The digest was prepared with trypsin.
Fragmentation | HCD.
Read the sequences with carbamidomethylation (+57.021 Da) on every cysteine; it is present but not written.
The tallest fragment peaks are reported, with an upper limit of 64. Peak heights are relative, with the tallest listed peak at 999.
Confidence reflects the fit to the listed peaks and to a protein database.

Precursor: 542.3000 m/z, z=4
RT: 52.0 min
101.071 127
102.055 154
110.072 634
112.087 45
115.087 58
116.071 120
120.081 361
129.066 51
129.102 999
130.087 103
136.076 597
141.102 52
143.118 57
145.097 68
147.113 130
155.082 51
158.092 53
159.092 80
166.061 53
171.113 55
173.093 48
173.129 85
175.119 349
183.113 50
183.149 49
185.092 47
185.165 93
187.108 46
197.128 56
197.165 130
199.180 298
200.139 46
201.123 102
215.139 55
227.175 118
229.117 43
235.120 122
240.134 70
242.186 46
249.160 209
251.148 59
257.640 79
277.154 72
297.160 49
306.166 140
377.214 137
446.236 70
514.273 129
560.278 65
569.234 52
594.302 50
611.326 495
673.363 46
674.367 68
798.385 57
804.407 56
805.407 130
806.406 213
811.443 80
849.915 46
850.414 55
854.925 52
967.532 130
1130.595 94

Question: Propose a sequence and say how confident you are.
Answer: KLLISDTQHYGVTVPHTTR
Probability: 99%

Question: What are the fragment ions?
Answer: 101.071 imm(Q); 110.072 imm(H); 112.087 imm(R-NH3); 136.076 imm(Y); 158.092 y1-NH3; 175.119 y1; 242.186 b2; 257.640 y4++; 297.160 y5-H2O++; 306.166 y5++; 377.214 y3; 514.273 y4; 594.302 y5-NH3; 611.326 y5; 811.443 y7; 849.915 y15++; 850.414 y15++ iso1; 967.532 y9; 1130.595 y10

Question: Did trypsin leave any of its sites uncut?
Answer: Yes; the enzyme missed 1, after K1.

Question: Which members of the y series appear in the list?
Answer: y1, y3, y4, y5, y7, y9, y10 and y15.

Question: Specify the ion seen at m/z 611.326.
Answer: That peak, m/z 611.326, is y5: the last 5 residues (PHTTR), charge 1+.

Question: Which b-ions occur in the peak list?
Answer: b2.